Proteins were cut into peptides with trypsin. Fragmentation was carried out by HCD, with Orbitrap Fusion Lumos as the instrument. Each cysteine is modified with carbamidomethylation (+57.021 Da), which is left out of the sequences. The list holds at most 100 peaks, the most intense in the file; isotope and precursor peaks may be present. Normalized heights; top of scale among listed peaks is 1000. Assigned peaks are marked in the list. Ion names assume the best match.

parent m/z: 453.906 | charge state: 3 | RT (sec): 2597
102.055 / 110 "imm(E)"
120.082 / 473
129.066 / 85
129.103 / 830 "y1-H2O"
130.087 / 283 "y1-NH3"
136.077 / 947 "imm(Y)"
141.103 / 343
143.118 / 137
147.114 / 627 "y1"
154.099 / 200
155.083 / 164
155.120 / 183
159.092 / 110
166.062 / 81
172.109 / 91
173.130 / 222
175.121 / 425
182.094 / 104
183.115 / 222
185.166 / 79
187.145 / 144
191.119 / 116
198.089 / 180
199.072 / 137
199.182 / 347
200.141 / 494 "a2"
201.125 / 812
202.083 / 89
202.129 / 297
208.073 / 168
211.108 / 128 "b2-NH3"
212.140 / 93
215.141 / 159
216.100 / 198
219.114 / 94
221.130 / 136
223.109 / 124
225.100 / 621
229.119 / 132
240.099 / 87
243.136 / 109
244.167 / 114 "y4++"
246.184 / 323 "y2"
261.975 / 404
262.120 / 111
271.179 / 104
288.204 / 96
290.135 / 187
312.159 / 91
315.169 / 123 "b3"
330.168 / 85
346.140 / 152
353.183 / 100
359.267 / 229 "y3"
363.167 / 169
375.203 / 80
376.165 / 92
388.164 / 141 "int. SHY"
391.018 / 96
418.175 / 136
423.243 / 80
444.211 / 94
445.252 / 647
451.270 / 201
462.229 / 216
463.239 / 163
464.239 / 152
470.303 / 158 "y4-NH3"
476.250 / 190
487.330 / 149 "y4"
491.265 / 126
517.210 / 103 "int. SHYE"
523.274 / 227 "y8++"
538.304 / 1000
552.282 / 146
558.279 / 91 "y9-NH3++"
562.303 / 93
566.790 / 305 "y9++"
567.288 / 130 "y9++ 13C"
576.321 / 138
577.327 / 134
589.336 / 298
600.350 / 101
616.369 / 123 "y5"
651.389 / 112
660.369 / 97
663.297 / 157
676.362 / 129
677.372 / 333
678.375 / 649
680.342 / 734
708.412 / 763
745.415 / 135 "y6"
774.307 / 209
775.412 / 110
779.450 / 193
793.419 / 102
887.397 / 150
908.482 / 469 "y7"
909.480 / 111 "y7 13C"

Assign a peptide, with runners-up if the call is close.
NISHYEEQLVK
Estimated probability: 0.99
Further peaks fit a co-eluting peptide: QAGLSYIR, 2+, precursor 454.26. Ions: y1 175.121, y2 288.204, y3 451.270, y4 538.304, y5 651.389, y6 708.412, y7 779.450